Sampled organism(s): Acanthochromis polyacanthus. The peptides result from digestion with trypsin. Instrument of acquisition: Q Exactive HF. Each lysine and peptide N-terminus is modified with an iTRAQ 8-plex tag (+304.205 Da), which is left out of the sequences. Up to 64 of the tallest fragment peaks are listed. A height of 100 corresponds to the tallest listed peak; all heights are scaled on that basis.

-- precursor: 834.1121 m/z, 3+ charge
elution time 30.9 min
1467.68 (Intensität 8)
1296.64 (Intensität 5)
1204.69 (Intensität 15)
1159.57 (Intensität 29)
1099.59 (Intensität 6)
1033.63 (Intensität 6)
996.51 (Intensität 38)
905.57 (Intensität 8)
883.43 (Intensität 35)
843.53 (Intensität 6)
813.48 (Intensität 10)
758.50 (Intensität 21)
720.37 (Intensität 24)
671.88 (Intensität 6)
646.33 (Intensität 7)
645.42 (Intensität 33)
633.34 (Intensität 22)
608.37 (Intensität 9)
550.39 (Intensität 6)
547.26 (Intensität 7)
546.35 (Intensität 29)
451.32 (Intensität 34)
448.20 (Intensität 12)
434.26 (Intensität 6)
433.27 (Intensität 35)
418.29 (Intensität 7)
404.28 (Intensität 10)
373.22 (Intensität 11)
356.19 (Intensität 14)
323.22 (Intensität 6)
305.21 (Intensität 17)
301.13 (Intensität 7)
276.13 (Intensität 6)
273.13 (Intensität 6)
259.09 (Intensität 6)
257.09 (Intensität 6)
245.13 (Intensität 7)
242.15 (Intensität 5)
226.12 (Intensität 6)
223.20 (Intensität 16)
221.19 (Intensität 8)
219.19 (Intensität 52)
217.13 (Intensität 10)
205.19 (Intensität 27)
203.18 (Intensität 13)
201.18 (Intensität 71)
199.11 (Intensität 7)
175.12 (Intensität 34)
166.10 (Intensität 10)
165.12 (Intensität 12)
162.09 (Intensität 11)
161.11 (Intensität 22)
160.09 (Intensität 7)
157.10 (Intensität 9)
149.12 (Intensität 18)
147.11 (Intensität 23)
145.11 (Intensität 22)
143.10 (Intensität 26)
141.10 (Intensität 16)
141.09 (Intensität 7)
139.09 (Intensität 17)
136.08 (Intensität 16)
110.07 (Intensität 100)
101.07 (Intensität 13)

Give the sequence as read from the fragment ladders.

The precursor, m/z 834.1121 with charge state 3+, has neutral mass 2499.314 Da.

y fragments, read from the C-terminus, starting with one water and one proton (19.018):
y1 175.12: +156.10 = R
y3 373.22: +198.10 = perhaps P + T (order unknown)
y5 633.34: +260.12 = perhaps L/I + M(+15.99), or P + Y (order unknown)
y6 720.37: +87.03 = S
y7 883.43: +163.06 = Y
y8 996.51: +113.08 = L/I
y9 1159.57: +163.06 = Y
y10 1296.64: +137.07 = H
From the last y ion up to MH+: 1203.68 = a stretch of undetermined residues

b series, N-terminal residue first, counted from a proton (1.007):
b1 433.27: +432.26 = Q with the terminal +304.21
b2 546.35: +113.08 = L/I
b3 645.42: +99.07 = V
b4 758.50: +113.08 = L/I
b5 905.57: +147.07 = F
b6 1033.63: +128.06 = Q
b8 1204.69: +171.06 = perhaps G + N (order unknown)

So far the sequence reads QLVLFQ<gap 171.06>HYLYS<gap 260.12><gap 198.10>R, with masses in place of the unread parts. Read L as L or I.

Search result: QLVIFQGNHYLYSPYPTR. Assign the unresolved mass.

171.06: GN, 171.064 by calculation
260.12: PY, 260.116 by calculation
198.10: PT, 198.100 by calculation
Calculated mass 2499.322 Da; observed 2499.314 Da.

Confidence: 99%
Annotation:
- 110.07: imm(H)
- 996.51: y8
- 883.43: y7
- 433.27: b1
- 175.12: y1
- 645.42: b3
- 1159.57: y9
- 546.35: b2
- 720.37: y6
- 633.34: y5
- 758.50: b4
- 305.21: tag ion
- 136.08: imm(Y)
- 1204.69: b8
- 356.19: y3-NH3
- 101.07: imm(Q)
- 373.22: y3
- 905.57: b5
- 1467.68: y12
- 301.13: HY internal
- 199.11: PT internal
- 273.13: HY-CO internal
- 1033.63: b6
- 276.13: FQ internal
- 1296.64: y10